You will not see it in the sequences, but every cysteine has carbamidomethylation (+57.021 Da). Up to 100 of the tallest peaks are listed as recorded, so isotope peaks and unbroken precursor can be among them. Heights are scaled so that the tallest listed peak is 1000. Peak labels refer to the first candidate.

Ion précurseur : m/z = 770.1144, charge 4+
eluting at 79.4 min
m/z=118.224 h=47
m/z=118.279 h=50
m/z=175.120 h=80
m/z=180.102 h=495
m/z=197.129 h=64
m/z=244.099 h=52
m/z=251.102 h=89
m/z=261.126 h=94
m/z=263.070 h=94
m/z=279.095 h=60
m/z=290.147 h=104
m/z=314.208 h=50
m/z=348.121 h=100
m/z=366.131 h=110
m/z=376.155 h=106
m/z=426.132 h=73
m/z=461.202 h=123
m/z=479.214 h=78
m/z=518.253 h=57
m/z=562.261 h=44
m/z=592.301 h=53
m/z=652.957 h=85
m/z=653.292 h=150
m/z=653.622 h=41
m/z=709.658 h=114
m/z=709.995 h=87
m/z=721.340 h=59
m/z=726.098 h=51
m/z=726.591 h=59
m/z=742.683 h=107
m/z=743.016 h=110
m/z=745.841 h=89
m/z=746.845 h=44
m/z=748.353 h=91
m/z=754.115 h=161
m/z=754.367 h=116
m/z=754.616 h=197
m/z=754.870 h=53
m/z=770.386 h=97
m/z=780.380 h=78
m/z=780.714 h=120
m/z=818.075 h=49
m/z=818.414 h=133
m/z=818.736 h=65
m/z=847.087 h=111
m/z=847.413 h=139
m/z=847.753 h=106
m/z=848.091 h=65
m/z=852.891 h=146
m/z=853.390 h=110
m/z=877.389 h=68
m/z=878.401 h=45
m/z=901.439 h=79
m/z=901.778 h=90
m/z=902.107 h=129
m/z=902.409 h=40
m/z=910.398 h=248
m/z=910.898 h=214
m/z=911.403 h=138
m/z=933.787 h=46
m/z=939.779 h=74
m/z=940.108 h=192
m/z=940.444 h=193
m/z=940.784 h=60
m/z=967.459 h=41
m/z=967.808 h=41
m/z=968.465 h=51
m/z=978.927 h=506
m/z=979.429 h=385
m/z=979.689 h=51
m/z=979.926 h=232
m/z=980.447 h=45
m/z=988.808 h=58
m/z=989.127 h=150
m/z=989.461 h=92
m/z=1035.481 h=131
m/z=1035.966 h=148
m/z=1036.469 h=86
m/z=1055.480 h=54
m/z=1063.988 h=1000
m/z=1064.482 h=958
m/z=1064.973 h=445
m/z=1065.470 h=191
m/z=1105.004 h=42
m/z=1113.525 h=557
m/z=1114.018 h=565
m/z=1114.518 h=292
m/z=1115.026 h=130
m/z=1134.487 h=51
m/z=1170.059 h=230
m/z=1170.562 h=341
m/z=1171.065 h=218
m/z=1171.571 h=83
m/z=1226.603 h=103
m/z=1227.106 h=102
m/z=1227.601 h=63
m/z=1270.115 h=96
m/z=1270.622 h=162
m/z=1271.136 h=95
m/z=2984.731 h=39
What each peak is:
175.12  y(1)
197.13  b(2)-CH4SO
251.10  internal YS
261.13  b(2)
263.07  internal M[Oxidation]D
290.15  y(2)
314.21  internal SLL
348.12  internal DYS-H2O
366.13  internal DYS
376.16  b(3)
426.13  internal M[Oxidation]DY
479.21  internal DYSL
518.25  y(4)
652.96  y(16)³⁺
653.29  y(16)³⁺ isotope
653.62  y(16)³⁺ 2nd isotope
709.66  y(18)³⁺
710.00  y(18)³⁺ isotope
742.68  y(19)³⁺
743.02  y(19)³⁺ isotope
745.84  y(12)²⁺
748.35  y(6)
754.12  precursor-CH4SO⁴⁺
754.37  precursor-CH4SO⁴⁺ isotope
754.62  precursor-CH4SO⁴⁺ 2nd isotope
754.87  precursor-CH4SO⁴⁺ 3rd isotope
780.38  y(20)³⁺
780.71  y(20)³⁺ isotope
818.08  y(21)³⁺
818.41  y(21)³⁺ isotope
847.09  y(22)³⁺
852.89  y(14)²⁺
853.39  y(14)²⁺ isotope
877.39  y(7)
901.44  y(23)³⁺
901.78  y(23)³⁺ isotope
902.11  y(23)³⁺ 2nd isotope
910.40  y(15)²⁺
910.90  y(15)²⁺ isotope
911.40  y(15)²⁺ 2nd isotope
939.78  y(24)³⁺
940.11  y(24)³⁺ isotope
940.44  y(24)³⁺ 2nd isotope
940.78  y(24)³⁺ 3rd isotope
968.47  b(25)³⁺
978.93  y(16)²⁺
979.43  y(16)²⁺ isotope
979.93  y(16)²⁺ 2nd isotope
988.81  y(25)³⁺
1035.48  y(17)²⁺
1055.48  y(18)-NH3²⁺
1063.99  y(18)²⁺
1064.48  y(18)²⁺ isotope
1105.00  y(19)-NH3²⁺
1113.53  y(19)²⁺
1114.02  y(19)²⁺ isotope
1114.52  y(19)²⁺ 2nd isotope
1115.03  y(19)²⁺ 3rd isotope
1134.49  y(9)
1170.06  y(20)²⁺
1170.56  y(20)²⁺ isotope
1171.07  y(20)²⁺ 2nd isotope
1171.57  y(20)²⁺ 3rd isotope
1226.60  y(21)²⁺
1227.11  y(21)²⁺ isotope
1227.60  y(21)²⁺ 2nd isotope
1270.12  y(22)²⁺
1270.62  y(22)²⁺ isotope
Proposed sequence: IM[Oxidation]DYSLLVGIHDVDRAEQEETEVEDR (confidence 99%)
Calculated mass: 3076.4295 Da
Intensity explained: 78%
Bonds covered: 19 of 25
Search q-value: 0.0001
Species: Rattus norvegicus
Order not fixed by the main ion series: V13-D14, R15-E17, Q18-E19, T21-E22, V23-E24

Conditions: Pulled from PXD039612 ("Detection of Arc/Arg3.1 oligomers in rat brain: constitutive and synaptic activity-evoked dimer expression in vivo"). In terms of species, the sample is from Rattus norvegicus. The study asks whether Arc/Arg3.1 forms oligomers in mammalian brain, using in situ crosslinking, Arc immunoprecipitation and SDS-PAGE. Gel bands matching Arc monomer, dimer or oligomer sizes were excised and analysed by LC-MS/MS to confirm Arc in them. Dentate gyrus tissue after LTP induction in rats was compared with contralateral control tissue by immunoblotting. Proteins were cut into peptides with trypsin. The peptide ions were fragmented by HCD; the mass spectrometer was Orbitrap Exploris 480.